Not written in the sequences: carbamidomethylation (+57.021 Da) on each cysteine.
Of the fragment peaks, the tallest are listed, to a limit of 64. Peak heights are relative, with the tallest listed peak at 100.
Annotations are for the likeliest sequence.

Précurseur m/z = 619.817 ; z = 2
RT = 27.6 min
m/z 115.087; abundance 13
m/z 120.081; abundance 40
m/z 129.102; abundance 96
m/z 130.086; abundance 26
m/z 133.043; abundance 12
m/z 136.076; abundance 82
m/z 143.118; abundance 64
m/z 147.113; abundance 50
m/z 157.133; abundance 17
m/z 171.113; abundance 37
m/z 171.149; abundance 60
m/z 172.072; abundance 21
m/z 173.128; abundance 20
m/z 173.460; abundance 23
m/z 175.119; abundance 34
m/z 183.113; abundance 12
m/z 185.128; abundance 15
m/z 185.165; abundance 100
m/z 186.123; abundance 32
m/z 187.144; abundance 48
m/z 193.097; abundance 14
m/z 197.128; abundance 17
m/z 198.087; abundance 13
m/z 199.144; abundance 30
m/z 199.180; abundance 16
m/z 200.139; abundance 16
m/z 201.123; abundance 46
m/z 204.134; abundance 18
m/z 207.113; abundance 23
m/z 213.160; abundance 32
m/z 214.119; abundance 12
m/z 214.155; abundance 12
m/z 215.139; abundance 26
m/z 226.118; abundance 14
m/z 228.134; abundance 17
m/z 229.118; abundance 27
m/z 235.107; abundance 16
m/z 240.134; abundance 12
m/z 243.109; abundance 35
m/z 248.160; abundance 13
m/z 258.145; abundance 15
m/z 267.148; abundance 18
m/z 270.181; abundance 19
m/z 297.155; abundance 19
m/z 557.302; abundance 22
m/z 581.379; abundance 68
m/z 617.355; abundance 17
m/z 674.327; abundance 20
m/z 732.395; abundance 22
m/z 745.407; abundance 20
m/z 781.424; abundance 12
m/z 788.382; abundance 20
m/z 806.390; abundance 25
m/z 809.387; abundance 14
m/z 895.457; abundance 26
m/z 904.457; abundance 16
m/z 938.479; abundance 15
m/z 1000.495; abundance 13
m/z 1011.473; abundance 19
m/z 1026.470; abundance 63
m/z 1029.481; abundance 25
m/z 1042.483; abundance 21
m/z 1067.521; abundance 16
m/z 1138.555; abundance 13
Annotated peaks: 147.113: y1 +K | 204.134: y2 +G | 806.390: y8 | 1026.470: y10 +GY | 213.160: b2 +VI | 270.181: b3 +G | 129.102: y1-H2O | 130.086: y1-NH3 | 186.123: y2-H2O | 788.382: y8-H2O | 185.165: a2 | 136.076: imm(Y)
Proposed peptides:
#1 VIGYGTISEDGK [90%]
Chemical formula: C54H87N13O20
Explained intensity: 32%
Cleavages seen: 5 of 11
Residues the ladder does not order: V1-I2, G5-D10

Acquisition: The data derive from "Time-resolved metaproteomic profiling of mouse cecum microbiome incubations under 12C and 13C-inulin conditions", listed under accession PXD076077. The proteins were cleaved with trypsin. Which instrument and fragmentation? Orbitrap Fusion and HCD.